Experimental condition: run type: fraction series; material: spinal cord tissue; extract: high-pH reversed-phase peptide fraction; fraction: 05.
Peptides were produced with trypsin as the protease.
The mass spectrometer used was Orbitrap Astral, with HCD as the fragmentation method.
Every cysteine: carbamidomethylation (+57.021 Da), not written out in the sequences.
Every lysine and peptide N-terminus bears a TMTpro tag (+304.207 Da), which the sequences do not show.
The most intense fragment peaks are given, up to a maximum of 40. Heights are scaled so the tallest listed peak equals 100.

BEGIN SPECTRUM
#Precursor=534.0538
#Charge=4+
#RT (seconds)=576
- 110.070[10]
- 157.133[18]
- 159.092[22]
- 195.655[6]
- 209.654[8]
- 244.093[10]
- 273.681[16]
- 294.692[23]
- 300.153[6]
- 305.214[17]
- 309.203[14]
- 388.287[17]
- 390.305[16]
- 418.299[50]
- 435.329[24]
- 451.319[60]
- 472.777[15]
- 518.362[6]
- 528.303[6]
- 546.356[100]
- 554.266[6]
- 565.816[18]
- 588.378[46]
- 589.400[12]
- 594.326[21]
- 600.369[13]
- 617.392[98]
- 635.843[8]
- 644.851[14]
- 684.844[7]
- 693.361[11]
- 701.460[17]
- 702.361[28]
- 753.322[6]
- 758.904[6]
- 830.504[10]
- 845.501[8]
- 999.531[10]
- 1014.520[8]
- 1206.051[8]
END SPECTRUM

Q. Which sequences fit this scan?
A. {"LQALDTGWNELHK": 0.99}

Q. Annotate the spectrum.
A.
imm. H: 110.070
imm. W: 159.092
internal NE: 244.093
y2 2+: 294.692
internal ALD: 300.153
tag ion: 305.214
a1: 390.305
b1: 418.299
y1: 451.319
y5 2+: 472.777
a2: 518.362
b2: 546.356
y6 2+: 565.816
y2: 588.378
a3: 589.400
y7 2+: 594.326
b3-NH3: 600.369
b3: 617.392
y8-H2O 2+: 635.843
y8 2+: 644.851
y9-H2O 2+: 693.361
y3: 701.460
y9 2+: 702.361
y10 2+: 758.904
y4: 830.504
b5: 845.501